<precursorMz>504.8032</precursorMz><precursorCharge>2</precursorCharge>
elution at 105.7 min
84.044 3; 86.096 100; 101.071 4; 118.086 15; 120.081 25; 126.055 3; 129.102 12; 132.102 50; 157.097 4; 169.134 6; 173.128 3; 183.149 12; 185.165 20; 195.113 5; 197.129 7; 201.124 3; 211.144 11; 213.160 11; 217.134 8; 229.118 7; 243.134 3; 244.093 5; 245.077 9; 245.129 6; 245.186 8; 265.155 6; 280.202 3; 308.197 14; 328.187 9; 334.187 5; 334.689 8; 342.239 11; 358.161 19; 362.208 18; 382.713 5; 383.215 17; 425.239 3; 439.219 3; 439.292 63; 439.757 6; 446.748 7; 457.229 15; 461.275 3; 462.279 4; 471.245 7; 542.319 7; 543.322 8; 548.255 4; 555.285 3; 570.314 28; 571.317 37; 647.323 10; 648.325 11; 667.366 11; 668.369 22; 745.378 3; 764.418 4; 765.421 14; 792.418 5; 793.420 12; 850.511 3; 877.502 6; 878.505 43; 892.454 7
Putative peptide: VLDELPPLI
Confidence: high
Calculated monoisotopic mass: 1007.5903 Da | Precursor mass error: +1.5 ppm | Intensity explained: 55% | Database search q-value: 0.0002 | Protein match: Cullin-associated NEDD8-dissociated protein 1 (CAND1, Q86VP6) | Organism: Homo sapiens
Peak annotations: E-H2O immonium = 84.044; L/I immonium = 86.096; y1 = 132.102; LP-CO internal = 183.149; a2 = 185.165; PP internal = 195.113; LD-CO internal = 201.124; LP internal = 211.144; b2 = 213.160; LD internal = 229.118; EL internal = 243.134; DE internal = 245.077; y2 = 245.186; LPP internal = 308.197; b3 = 328.187; y3 = 342.239; LDE internal = 358.161; b4-H2O = 439.219; y4 = 439.292; b4 = 457.229; LDEL internal = 471.245; a5 = 542.319; b5 = 570.314; b6 = 667.366; b7 = 764.418; b8 = 877.502

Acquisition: The sample material stems from Homo sapiens. Sample conditions: run type: fraction series; strain: SK-N-MC expressing HLA-A*02:01; material: cells; health: Ewing sarcoma; treatment: interferon gamma; dose: 100 IU/mL; time: 24 h; extract: HLA class I peptides (bb7.2 immunoprecipitation); fraction: 4. Protease digestion: not performed. Mass spectrometer: Orbitrap Fusion. Fragmentation method: HCD.